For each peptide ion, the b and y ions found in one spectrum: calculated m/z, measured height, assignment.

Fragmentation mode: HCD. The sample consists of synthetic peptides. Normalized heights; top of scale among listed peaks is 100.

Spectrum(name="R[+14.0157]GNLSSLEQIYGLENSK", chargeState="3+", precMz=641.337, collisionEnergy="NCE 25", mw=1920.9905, peak_list=[(147.11, 1.0, "y1"), (234.14, 3.0, "y2"), (342.19, 1.0, "b3"), (348.19, 8.0, "y3"), (371.71, 9.0, "b7++"), (405.70, 11.0, "y7++"), (436.24, 33.0, "b8++"), (455.27, 5.0, "b4"), (462.25, 4.0, "y8++"), (477.23, 11.0, "y4"), (500.26, 23.0, "b9++"), (526.27, 2.0, "y9++"), (542.30, 9.0, "b5"), (556.81, 21.0, "b10++"), (590.31, 9.0, "y5"), (629.34, 27.0, "b6"), (638.34, 3.0, "b11++"), (647.34, 65.0, "y6"), (666.85, 3.0, "b12++"), (742.42, 38.0, "b7"), (810.40, 100.0, "y7"), (871.46, 24.0, "b8"), (923.48, 23.0, "y8"), (999.52, 53.0, "b9"), (1051.54, 11.0, "y9"), (1112.61, 13.0, "b10"), (1180.58, 4.0, "y10")])

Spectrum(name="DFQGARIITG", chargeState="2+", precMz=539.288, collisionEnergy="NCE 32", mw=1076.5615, peak_list=[(177.09, 39.0, "y2"), (263.10, 18.0, "b2"), (290.17, 1.0, "y3"), (338.16, 10.0, "b6++"), (391.16, 5.0, "b3"), (448.18, 2.0, "b4"), (559.36, 7.0, "y5"), (630.39, 9.0, "y6"), (675.32, 19.0, "b6"), (687.41, 100.0, "y7"), (788.40, 24.0, "b7"), (815.47, 49.0, "y8"), (901.49, 24.0, "b8")])

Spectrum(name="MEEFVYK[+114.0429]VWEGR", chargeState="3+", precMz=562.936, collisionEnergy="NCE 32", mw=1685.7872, peak_list=[(175.12, 4.0, "y1"), (232.14, 28.0, "y2"), (261.09, 30.0, "b2"), (274.13, 2.0, "y4++"), (323.67, 2.0, "y5++"), (361.18, 29.0, "y3"), (390.13, 20.0, "b3"), (444.74, 7.0, "y6++"), (521.24, 2.0, "b7++"), (526.27, 18.0, "y7++"), (537.20, 12.0, "b4"), (547.26, 100.0, "y4"), (575.80, 4.0, "y8++"), (636.27, 9.0, "b5"), (646.33, 82.0, "y5"), (649.34, 3.0, "y9++"), (713.86, 1.0, "y10++"), (778.38, 1.0, "y11++"), (799.33, 3.0, "b6"), (888.47, 24.0, "y6"), (1041.47, 2.0, "b7"), (1051.53, 32.0, "y7"), (1150.60, 8.0, "y8"), (1297.67, 2.0, "y9")])